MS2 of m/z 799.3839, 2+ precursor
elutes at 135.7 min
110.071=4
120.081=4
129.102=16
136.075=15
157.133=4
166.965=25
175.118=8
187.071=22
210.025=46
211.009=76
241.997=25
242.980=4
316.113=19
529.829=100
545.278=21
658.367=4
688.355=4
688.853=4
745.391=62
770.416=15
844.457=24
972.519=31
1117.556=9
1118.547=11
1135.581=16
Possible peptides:
#1 GEEFYQVSLGGNAAR, probability 99%
Mods: none | Share of listed intensity explained: 42% | Backbone bonds with an ion: 9 of 14 | Protein's organism: Pseudomonas putida | Observed mass: 1596.753 Da
Ions assigned:
- y1, 175.118
- y6, 545.278
- y7, 658.367
- y8, 745.391
- y9, 844.457
- y10, 972.519
- y11, 1135.581
- b2, 187.071
- b3, 316.113
- y11-NH3, 1118.547
- imm F, 120.081
- imm Y, 136.075

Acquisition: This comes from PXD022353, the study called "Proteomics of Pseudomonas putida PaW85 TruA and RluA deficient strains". The sample derives from Pseudomonas putida KT2440. The sample: strain: PaW85 (KT2440 isogenic); material: whole cells; genotype: rluA deletion; medium: M9 glucose + casamino acids; time: mid-log phase. Digestion: trypsin. For these measurements the instrument was LTQ Orbitrap XL.